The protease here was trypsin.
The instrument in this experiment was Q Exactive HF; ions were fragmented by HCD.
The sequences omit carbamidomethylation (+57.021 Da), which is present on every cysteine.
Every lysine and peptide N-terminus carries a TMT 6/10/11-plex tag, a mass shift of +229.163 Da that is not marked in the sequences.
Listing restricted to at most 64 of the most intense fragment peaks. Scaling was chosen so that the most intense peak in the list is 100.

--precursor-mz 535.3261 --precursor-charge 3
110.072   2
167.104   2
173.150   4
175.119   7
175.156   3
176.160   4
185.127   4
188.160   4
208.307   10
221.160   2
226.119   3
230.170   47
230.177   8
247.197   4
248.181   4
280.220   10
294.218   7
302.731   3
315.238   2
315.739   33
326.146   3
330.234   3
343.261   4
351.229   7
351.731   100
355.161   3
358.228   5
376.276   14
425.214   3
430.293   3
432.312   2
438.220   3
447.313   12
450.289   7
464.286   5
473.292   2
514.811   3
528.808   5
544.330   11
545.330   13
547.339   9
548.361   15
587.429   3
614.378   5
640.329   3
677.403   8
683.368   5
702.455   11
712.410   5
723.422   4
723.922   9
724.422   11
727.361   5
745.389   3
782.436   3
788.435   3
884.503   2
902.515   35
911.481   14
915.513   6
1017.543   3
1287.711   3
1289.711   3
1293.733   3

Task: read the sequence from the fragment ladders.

Precursor at m/z 535.3261 and 3+, hence neutral mass 1602.956 Da.

y ladder from the C-terminus, baseline water + proton = 19.018:
y1 376.276: +357.258 = K(+229.16)
y2 447.313: +71.037 = A
y3 548.361: +101.048 = T
y4 677.403: +129.042 = E
y6 902.515: +225.112 = a gap, perhaps P + Q
y7 1017.543: +115.028 = D
Gap from the last y ion to MH+: 586.42 = K(+229.16) with the terminal +229.16

b-ion series, N-terminus onward, starting at 1.007 (a proton):
b1 587.429: +586.422 = K(+229.16) with the terminal +229.16
b2 702.455: +115.026 = D

Sequence with mass gaps: KD<225.112>ETAK.

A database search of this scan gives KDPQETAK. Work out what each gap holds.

Gap 225.112 -> PQ (225.111)
Whole peptide: calculated 1602.955 Da, measured 1602.956.

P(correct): 99%
Peak assignments:
376.276  y(1)
447.313  y(2)
548.361  y(3)
677.403  y(4)
902.515  y(6)
1017.543  y(7)
587.429  b(1)
294.218  b(1)++
702.455  b(2)
351.731  b(2)++
464.286  b(4)++
528.808  b(5)++
788.435  y(5)-NH3
884.503  y(6)-H2O
226.119  internal PQ
355.161  internal PQE
230.170  intact tag